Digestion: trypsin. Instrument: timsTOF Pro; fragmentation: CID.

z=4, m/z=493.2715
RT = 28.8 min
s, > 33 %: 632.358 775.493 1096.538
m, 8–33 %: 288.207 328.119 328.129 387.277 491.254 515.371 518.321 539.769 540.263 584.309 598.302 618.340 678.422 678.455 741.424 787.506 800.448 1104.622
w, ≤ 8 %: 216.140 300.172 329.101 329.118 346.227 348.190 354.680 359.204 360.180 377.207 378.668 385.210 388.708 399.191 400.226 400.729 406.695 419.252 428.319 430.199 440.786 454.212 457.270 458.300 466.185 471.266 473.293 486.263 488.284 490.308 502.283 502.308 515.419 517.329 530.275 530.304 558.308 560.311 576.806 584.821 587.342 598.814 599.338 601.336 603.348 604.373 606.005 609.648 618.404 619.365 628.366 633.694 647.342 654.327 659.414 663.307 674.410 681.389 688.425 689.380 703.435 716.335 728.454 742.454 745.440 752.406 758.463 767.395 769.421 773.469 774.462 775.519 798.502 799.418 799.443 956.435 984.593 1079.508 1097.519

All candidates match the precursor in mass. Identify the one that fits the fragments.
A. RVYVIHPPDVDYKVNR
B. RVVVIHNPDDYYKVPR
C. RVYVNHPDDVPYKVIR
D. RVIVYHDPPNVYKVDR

The answer is C, RVYVNHPDDVPYKVIR. Matched b and y ion counts: 0 for A, 1 for B, 13 for C and 0 for D.

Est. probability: 0.99
Ions assigned:
y2	288.207
PDD internal	328.119
b6²⁺	385.210
y3	387.277
b3	419.252
b8²⁺	491.254
y4	515.371
b4	518.321
b9-H2O²⁺	539.769
b9-NH3²⁺	540.263
b10²⁺	598.302
b15³⁺	599.338
y10²⁺	601.336
b5	632.358
y5	678.422
a6	741.424
b6-NH3	752.406
y6-NH3	758.463
b6	769.421
y6	775.493
b9-NH3	1079.508
b9	1096.538
y9	1104.622